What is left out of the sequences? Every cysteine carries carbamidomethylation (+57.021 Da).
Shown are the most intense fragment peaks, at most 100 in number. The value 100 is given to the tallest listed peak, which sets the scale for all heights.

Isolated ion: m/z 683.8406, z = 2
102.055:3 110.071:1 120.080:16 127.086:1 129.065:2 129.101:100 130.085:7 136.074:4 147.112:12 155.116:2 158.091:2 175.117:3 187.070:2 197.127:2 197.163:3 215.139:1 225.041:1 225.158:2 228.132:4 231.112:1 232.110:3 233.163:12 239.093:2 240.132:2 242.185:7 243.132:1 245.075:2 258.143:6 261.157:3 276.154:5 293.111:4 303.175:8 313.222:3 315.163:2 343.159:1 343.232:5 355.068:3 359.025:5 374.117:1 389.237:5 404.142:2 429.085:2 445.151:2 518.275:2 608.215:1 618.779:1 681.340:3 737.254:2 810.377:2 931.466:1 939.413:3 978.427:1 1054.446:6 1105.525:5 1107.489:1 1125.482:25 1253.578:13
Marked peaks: 102.055 is Imm-E, 129.101 is y1-H2O, 130.085 is y1-NH3, 136.074 is Imm-Y, 147.112 is y1, 225.158 is b2-NH3, 242.185 is b2, 258.143 is y2-H2O, 276.154 is y2, 313.222 is b3, 315.163 is int(KAD), 374.117 is int(DEE), 389.237 is y3, 445.151 is int(ADEE), 518.275 is y4, 618.779 is y10-NH3++, 681.340 is y5, 810.377 is y6, 939.413 is y7, 978.427 is b8, 1054.446 is y8, 1107.489 is y9-H2O, 1125.482 is y9, 1253.578 is y10
Candidate peptides: {"LKADEEYEIEK": "99%"}
Formula: C60H95N13O23 | Calculated mass: 1365.6664 Da | Mass error: +0.2 ppm | Bond coverage: 10 of 10 | From protein: H(+)-transporting V1 sector ATPase subunit E (DASC09_051270, A0AAV5QTA6) | Residues: 36-46 | Neutral mass: 1365.667 Da

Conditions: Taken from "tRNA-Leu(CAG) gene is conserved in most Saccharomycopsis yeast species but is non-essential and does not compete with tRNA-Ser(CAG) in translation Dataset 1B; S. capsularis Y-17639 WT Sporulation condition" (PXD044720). Sample: Saccharomycopsis capsularis. Proteolysis: trypsin. Data acquired on Q Exactive. Fragments with a clear isotope pattern were recalculated as singly charged ions.